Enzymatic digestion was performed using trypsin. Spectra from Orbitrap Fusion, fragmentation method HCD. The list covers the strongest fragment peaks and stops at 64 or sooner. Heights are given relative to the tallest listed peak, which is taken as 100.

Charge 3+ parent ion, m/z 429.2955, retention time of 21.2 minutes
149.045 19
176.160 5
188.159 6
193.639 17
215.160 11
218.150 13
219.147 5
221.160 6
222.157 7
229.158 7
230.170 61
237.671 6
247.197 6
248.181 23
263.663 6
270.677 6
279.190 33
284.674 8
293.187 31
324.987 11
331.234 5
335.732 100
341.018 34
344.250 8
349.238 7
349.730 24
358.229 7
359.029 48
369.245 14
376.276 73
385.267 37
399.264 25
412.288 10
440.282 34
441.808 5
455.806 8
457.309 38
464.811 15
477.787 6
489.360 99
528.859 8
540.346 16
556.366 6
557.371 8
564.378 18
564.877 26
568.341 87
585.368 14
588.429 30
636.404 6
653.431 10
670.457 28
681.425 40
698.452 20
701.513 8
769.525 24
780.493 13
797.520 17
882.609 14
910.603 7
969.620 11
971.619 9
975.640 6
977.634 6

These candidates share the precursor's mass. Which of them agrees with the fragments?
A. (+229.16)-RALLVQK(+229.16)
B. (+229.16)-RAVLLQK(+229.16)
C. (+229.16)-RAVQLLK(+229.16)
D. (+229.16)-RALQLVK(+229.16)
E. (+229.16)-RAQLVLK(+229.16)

E fits best. Counting the matched b and y ions gives 6 for A, 6 for B, 9 for C, 9 for D and 15 for E.

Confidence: almost certain, 99%
Fragment assignments: 489.360 [y2] | 568.341 [b3-NH3] | 376.276 [y1] | 230.170 [tag ion] | 681.425 [b4-NH3] | 457.309 [b2] | 440.282 [b2-NH3] | 293.187 [b3++] | 588.429 [y3] | 670.457 [a4] | 399.264 [b5++] | 349.730 [b4++] | 769.525 [a5] | 698.452 [b4] | 797.520 [b5] | 193.639 [b1++] | 585.368 [b3] | 882.609 [a6] | 780.493 [b5-NH3] | 701.513 [y4] | 455.806 [b6++] | 557.371 [a3] | 284.674 [b3-NH3++] | 910.603 [b6] | 229.158 [b2++]